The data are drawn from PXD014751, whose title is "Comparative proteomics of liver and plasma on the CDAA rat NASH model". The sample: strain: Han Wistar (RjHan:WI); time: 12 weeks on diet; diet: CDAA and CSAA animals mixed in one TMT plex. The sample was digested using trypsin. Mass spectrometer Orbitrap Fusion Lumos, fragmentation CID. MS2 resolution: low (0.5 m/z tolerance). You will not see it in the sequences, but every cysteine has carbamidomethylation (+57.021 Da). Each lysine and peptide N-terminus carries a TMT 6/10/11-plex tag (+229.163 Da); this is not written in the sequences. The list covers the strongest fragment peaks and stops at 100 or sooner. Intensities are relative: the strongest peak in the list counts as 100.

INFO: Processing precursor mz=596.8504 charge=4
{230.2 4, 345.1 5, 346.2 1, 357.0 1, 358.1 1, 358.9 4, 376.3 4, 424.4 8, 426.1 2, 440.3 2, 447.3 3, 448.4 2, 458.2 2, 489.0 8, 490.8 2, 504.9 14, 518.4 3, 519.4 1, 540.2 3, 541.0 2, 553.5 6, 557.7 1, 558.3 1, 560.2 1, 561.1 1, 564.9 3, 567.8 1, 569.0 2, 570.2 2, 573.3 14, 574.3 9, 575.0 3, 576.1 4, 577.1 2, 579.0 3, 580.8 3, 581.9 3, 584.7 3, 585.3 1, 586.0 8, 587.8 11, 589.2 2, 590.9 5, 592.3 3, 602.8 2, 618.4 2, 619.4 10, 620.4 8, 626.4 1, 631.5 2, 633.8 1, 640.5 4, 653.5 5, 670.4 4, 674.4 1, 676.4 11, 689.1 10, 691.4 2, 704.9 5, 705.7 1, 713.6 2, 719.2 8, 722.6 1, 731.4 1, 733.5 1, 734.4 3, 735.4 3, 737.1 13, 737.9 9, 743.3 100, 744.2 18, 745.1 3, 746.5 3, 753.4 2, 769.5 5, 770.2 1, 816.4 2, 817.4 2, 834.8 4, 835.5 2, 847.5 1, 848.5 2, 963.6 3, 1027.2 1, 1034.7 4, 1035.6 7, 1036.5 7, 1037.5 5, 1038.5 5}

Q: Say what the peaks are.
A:
y1 +K	376.3
y3^2 +NK	424.4
y7^2	653.5
y8^2 +A	689.1
y11^3 +KYE	676.4
b4^2	504.9
b6^2 +AT	590.9
b7^2 +V	640.5
b8^2 +E	704.9
b9^2 +E	769.5

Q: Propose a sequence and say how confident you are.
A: EKYEATVEENKK
Estimated confidence: very strong

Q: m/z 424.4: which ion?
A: m/z 424.4 is y3^2: the last 3 residues (NKK), charge 2+.